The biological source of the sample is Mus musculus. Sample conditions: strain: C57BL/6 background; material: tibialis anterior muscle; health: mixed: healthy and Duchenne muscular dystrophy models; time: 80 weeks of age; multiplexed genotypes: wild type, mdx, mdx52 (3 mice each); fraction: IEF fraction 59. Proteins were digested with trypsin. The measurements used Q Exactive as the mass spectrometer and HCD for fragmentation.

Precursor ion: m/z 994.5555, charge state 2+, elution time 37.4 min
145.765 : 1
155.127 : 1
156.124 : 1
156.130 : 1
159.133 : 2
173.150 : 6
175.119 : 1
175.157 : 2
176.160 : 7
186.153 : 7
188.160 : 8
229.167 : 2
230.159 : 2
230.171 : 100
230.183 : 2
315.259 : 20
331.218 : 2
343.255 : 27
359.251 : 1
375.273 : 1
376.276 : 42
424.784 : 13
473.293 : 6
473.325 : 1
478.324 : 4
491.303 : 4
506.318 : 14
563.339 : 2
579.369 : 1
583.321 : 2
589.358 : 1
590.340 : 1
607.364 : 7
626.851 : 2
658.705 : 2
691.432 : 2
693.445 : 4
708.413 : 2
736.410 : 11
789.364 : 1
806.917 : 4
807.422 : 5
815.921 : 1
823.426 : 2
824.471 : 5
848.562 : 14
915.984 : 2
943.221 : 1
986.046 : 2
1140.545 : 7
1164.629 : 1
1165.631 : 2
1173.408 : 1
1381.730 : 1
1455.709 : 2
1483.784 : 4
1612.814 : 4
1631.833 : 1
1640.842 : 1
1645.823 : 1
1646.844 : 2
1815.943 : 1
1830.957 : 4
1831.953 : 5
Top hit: (tmt)-LYTEAW(diox)DK(tmt)DK(tmt)
ID confidence: 0.85
Next best: none of these (confidence 0.15)
Formula: C82[13C]12H145N16[15N]3O27
Precursor mass error: +4.7 ppm
Bonds covered: 7 of 9
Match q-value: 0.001
From protein: Nebulin (Neb, A0A571BF58)
Protein's organism: Mus musculus
Precursor neutral mass: 1987.096 Da
Residues whose order the peaks leave open: A5-D7
Identified fragments:
intact tag: 230.171
a1: 315.259
b1: 343.255
y1-17: 359.251
y1: 376.276
y2-18: 473.293
a2: 478.324
y2: 491.303
b2: 506.318
a3: 579.369
b3-18: 589.358
b3: 607.364
y6(2+): 626.851
a4: 708.413
b4: 736.410
b9(2+): 806.917
b9(2+)+i: 807.422
y9(2+): 823.426
y3: 848.562
precursor-17(2+): 986.046
b7: 1140.545
y5-17: 1164.629
y5-17+i: 1165.631
y7: 1381.730
b9: 1612.814